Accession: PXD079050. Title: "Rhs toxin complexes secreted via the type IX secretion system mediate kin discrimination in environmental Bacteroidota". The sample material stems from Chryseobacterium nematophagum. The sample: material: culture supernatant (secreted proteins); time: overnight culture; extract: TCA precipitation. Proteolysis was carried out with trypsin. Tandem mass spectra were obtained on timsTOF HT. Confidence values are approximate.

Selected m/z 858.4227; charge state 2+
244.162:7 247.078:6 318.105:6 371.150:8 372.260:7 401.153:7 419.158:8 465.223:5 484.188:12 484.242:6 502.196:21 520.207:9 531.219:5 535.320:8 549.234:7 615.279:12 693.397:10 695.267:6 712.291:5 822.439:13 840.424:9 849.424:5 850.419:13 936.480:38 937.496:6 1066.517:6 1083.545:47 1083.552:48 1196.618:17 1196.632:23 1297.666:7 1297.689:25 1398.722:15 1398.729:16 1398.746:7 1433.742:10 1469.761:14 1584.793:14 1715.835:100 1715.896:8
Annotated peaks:
m/z 244.162: y2+
m/z 372.260: y3+
m/z 535.320: y4+
m/z 693.397: y6+
m/z 822.439: y7+
m/z 936.480: y8+
m/z 1083.545: y9+
m/z 1196.632: y10+
m/z 1297.689: y11+
m/z 1398.729: y12+
m/z 1469.761: y13+
m/z 1584.793: y14+
m/z 247.078: b2+
m/z 419.158: b4+
m/z 520.207: b5+
m/z 1066.517: y9-NH3+
m/z 401.153: b4-H2O+
m/z 502.196: b5-H2O+
m/z 615.279: b6-H2O+
m/z 849.424: prec-H2O++
m/z 1715.835: prec+
What it could be:
  MDATTIFNESAYKPK (confident)
Formula: C76H118N18O25S
Error: +4.2 ppm
Matched intensity: 66%
Bond coverage: 12 of 14
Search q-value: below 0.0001